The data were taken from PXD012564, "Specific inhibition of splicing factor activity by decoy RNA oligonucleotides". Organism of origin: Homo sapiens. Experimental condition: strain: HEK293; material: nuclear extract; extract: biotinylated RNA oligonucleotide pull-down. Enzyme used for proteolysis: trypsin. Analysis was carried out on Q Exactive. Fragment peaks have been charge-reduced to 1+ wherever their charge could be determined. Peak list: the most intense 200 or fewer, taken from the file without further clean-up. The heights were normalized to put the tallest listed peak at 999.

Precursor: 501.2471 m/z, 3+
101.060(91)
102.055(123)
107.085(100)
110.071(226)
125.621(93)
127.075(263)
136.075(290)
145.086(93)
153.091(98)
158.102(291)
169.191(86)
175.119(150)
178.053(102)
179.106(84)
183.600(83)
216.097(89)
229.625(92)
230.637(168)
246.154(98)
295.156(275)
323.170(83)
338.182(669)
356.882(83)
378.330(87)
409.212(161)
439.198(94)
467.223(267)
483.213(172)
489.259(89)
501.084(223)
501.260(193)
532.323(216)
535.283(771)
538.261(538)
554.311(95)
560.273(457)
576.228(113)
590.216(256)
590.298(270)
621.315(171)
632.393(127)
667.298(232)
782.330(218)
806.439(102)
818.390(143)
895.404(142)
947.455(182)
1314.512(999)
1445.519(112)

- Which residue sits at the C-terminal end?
  R, that is, arginine.

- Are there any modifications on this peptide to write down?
  No, nothing to report.

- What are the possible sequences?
  QLVHELDEAEYR
Match probability: 99%
Not ruled out: none in contention

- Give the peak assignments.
  175.12: y1
338.18: y2
467.22: y3
538.26: y4
667.30: y5
782.33: y6
230.64: b4-H2O(2+)
590.30: b5-NH3
295.16: b5-H2O(2+)
409.21: b7-H2O(2+)
102.06: imm. E
110.07: imm. H
136.08: imm. Y

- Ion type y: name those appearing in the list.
  y1, y2, y3, y4, y5 and y6.

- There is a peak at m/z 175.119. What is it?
  You are looking at y1 at m/z 175.119, which corresponds to the last residue (R), charge 1+.

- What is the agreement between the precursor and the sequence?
  From the calculated m/z, 501.2476, an error of -0.9 ppm follows.